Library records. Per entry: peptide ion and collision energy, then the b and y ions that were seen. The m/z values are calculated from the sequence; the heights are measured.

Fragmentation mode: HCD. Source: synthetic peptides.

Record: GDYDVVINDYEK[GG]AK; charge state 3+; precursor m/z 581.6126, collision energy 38
m=147.113;h=15 [y1+]
m=173.056;h=38 [b2+]
m=218.150;h=25 [y2+]
m=336.119;h=14 [b3+]
m=451.146;h=37 [b4+]
m=460.288;h=99 [y3+]
m=550.214;h=33 [b5+]
m=589.330;h=79 [y4+]
m=649.283;h=9 [b6+]
m=752.394;h=62 [y5+]
m=867.421;h=62 [y6+]
m=981.464;h=100 [y7+]
m=1094.548;h=44 [y8+]
m=1193.616;h=12 [y9+]

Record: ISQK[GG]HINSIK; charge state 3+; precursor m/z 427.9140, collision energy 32
m=147.113;h=47 [y1+]
m=201.123;h=12 [b2+]
m=260.197;h=12 [y2+]
m=347.229;h=16 [y3+]
m=354.693;h=2 [b5++]
m=461.272;h=34 [y4+]
m=468.257;h=3 [b7++]
m=477.280;h=19 [y7++]
m=511.773;h=5 [b8++]
m=541.309;h=4 [y8++]
m=574.356;h=32 [y5+]
m=584.825;h=100 [y9++]
m=708.379;h=13 [b5+]
m=711.415;h=52 [y6+]
m=821.463;h=2 [b6+]
m=953.553;h=26 [y7+]
m=1022.538;h=11 [b8+]

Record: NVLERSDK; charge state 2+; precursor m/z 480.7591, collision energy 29
m=147.113;h=9 [y1+]
m=214.119;h=31 [b2+]
m=262.140;h=1 [y2+]
m=327.203;h=2 [b3+]
m=374.203;h=9 [y6++]
m=423.738;h=14 [y7++]
m=505.273;h=5 [y4+]
m=634.315;h=25 [y5+]
m=747.400;h=100 [y6+]
m=814.405;h=11 [b7+]
m=846.468;h=4 [y7+]

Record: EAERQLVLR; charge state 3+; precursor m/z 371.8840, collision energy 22
m=175.119;h=11 [y1+]
m=194.139;h=5 [y3++]
m=250.681;h=2 [y4++]
m=288.203;h=70 [y2+]
m=387.271;h=100 [y3+]
m=392.761;h=18 [y6++]
m=457.283;h=21 [y7++]
m=492.801;h=11 [y8++]
m=500.355;h=15 [y4+]
m=614.289;h=1 [b5+]
m=628.414;h=4 [y5+]

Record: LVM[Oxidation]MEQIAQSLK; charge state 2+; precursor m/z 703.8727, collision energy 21
m=147.113;h=8 [y1+]
m=213.160;h=14 [b2+]
m=260.197;h=5 [y2+]
m=347.229;h=18 [y3+]
m=360.195;h=26 [b3+]
m=475.287;h=16 [y4+]
m=491.236;h=5 [b4+]
m=546.325;h=22 [y5+]
m=597.797;h=100 [y10++]
m=620.278;h=10 [b5+]
m=647.331;h=13 [y11++]
m=659.409;h=12 [y6+]
m=748.337;h=7 [b6+]
m=787.467;h=18 [y7+]
m=861.421;h=11 [b7+]
m=916.510;h=16 [y8+]
m=932.458;h=11 [b8+]
m=1047.550;h=28 [y9+]
m=1060.517;h=12 [b9+]
m=1147.549;h=2 [b10+]
m=1194.586;h=25 [y10+]
m=1260.633;h=3 [b11+]

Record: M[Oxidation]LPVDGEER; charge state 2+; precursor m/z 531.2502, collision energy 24
m=261.127;h=31 [b2+]
m=304.162;h=2 [y2+]
m=401.190;h=39 [y7++]
m=490.226;h=4 [y4+]
m=605.253;h=5 [y5+]
m=704.321;h=3 [y6+]
m=801.374;h=100 [y7+]
m=914.458;h=1 [y8+]

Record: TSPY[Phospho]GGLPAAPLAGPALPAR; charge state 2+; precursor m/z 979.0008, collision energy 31
m=175.119;h=3 [y1+]
m=343.209;h=10 [y3+]
m=456.293;h=1 [y4+]
m=529.169;h=1 [b4+]
m=624.383;h=3 [y6+]
m=643.212;h=1 [b6+]
m=681.404;h=10 [y7+]
m=752.441;h=5 [y8+]
m=756.296;h=7 [b7+]
m=884.961;h=21 [y18++]
m=928.477;h=1 [y19++]
m=962.578;h=43 [y10+]
m=995.423;h=1 [b10+]
m=1033.615;h=13 [y11+]
m=1104.652;h=4 [y12+]
m=1201.705;h=100 [y13+]
m=1314.789;h=3 [y14+]
m=1371.811;h=3 [y15+]
m=1428.832;h=6 [y16+]

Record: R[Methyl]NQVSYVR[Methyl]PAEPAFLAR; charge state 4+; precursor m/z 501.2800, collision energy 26
m=175.119;h=3 [y1+]
m=207.116;h=6 [b3++]
m=246.156;h=7 [y2+]
m=253.658;h=4 [y4++]
m=256.651;h=3 [b4++]
m=285.167;h=3 [b2+]
m=300.167;h=6 [b5++]
m=337.703;h=23 [y6++]
m=359.240;h=15 [y3+]
m=413.226;h=29 [b3+]
m=506.309;h=35 [y4+]
m=512.294;h=7 [b4+]
m=516.291;h=2 [b8++]
m=571.327;h=3 [y10++]
m=577.346;h=11 [y5+]
m=599.326;h=3 [b5+]
m=600.336;h=4 [b10++]
m=620.862;h=7 [y11++]
m=664.857;h=100 [b11++]
m=674.398;h=11 [y6+]
m=702.393;h=17 [y12++]
m=745.909;h=49 [y13++]
m=748.902;h=30 [b13++]
m=795.444;h=1 [y14++]
m=822.436;h=5 [b14++]

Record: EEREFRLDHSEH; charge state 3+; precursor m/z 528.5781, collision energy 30
m=156.077;h=100 [y1+]
m=285.119;h=5 [y2+]
m=415.194;h=2 [b3+]
m=424.206;h=5 [b6++]
m=509.210;h=9 [y4+]
m=520.749;h=17 [y8++]
m=538.262;h=41 [b8++]
m=544.236;h=10 [b4+]
m=585.270;h=2 [y9++]
m=606.791;h=8 [b9++]
m=650.307;h=12 [b10++]
m=714.829;h=73 [b11++]

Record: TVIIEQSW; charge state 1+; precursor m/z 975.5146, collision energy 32
m=201.123;h=78 [b2+]
m=205.097;h=19 [y1+]
m=292.129;h=27 [y2+]
m=314.207;h=100 [b3+]
m=420.188;h=9 [y3+]
m=427.292;h=26 [b4+]
m=549.230;h=3 [y4+]
m=556.334;h=12 [b5+]
m=662.314;h=3 [y5+]
m=684.393;h=2 [b6+]
m=771.425;h=3 [b7+]

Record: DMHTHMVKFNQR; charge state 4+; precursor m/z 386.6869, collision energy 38
m=175.119;h=36 [y1+]
m=303.178;h=30 [y2+]
m=311.624;h=1 [b5++]
m=346.696;h=17 [y5++]
m=353.855;h=5 [y8+++]
m=384.134;h=5 [b3+]
m=396.230;h=5 [y6++]
m=417.220;h=47 [y3+]
m=433.224;h=2 [y10+++]
m=461.750;h=4 [y7++]
m=485.181;h=5 [b4+]
m=530.279;h=6 [y8++]
m=564.289;h=100 [y4+]
m=622.240;h=6 [b5+]
m=692.384;h=62 [y5+]
m=753.281;h=4 [b6+]
m=791.452;h=24 [y6+]
m=922.493;h=13 [y7+]

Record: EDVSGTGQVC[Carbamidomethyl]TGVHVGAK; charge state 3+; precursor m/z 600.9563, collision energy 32
m=147.113;h=35 [y1+]
m=218.150;h=12 [y2+]
m=245.077;h=65 [b2+]
m=275.171;h=47 [y3+]
m=344.145;h=12 [b3+]
m=374.240;h=18 [y4+]
m=431.177;h=12 [b4+]
m=464.737;h=18 [y9++]
m=511.299;h=41 [y5+]
m=514.271;h=6 [y10++]
m=578.301;h=12 [y11++]
m=606.811;h=35 [y12++]
m=657.335;h=24 [y13++]
m=667.389;h=35 [y7+]
m=685.846;h=47 [y14++]
m=729.362;h=76 [y15++]
m=768.436;h=53 [y8+]
m=778.896;h=18 [y16++]
m=928.467;h=100 [y9+]
m=1027.535;h=53 [y10+]
m=1033.426;h=12 [b10+]

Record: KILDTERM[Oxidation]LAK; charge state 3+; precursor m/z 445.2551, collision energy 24
m=147.113;h=14 [y1+]
m=218.150;h=3 [y2+]
m=242.186;h=3 [b2+]
m=317.689;h=2 [y5++]
m=432.734;h=42 [y7++]
m=470.297;h=10 [b4+]
m=490.247;h=9 [y8++]
m=502.266;h=5 [b8++]
m=546.790;h=96 [y9++]
m=558.808;h=7 [b9++]
m=594.326;h=20 [b10++]
m=603.332;h=100 [y10++]
m=979.488;h=2 [y8+]

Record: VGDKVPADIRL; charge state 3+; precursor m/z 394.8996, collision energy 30
m=132.102;h=3 [y1+]
m=157.097;h=4 [b2+]
m=272.124;h=1 [b3+]
m=288.203;h=11 [y2+]
m=298.674;h=1 [b6++]
m=342.706;h=11 [y6++]
m=400.219;h=47 [b4+]
m=401.287;h=55 [y3+]
m=456.287;h=1 [y8++]
m=499.287;h=8 [b5+]
m=516.314;h=14 [y4+]
m=542.311;h=4 [y10++]
m=587.351;h=10 [y5+]
m=667.377;h=3 [b7+]
m=684.404;h=100 [y6+]
m=783.472;h=12 [y7+]